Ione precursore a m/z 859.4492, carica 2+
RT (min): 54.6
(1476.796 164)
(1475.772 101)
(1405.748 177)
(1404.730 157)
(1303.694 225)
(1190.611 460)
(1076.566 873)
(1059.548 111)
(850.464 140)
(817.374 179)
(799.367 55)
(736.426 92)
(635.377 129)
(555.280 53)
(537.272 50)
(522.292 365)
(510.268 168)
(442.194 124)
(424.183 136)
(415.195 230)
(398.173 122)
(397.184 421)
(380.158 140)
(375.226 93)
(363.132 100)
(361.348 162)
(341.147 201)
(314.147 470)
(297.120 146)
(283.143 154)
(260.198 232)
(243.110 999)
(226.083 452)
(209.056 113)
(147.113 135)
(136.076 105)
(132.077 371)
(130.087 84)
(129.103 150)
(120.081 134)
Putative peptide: NQATLNPENTIFDIK, probability 99%
Elemental formula: C75H120N20O26
Theoretical neutral mass: 1716.8683 Da
Backbone bonds with an ion: 12 of 14
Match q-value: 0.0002
Protein match: Luminal-binding protein 2 (bip2, Q8T869)
Species: Dictyostelium discoideum
Annotation: 243.110 is b2, 1076.566 is y9, 314.147 is b3, 1190.611 is y10, 226.083 is b2-NH3, 397.184 is b4-H2O, 522.292 is y4, 260.198 is y2, 415.195 is b4, 1303.694 is y11, 341.147 is internal NPE, 510.268 is b5-H2O, 1404.730 is y12, 129.103 is y1-H2O, 297.120 is b3-NH3, 850.464 is y7, 147.113 is y1, 120.081 is imm. F, 635.377 is y5, 442.194 is internal PENT, 398.173 is b4-NH3, 1059.548 is y9-NH3, 1475.772 is y13, 375.226 is y3, 736.426 is y6, 130.087 is y1-NH3, 555.280 is internal PENTI

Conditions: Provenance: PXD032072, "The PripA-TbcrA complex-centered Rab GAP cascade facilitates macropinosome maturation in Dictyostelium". The sample was taken from Dictyostelium discoideum. The peptides result from digestion with trypsin. Instrument used: Q Exactive. Fragmentation used: HCD.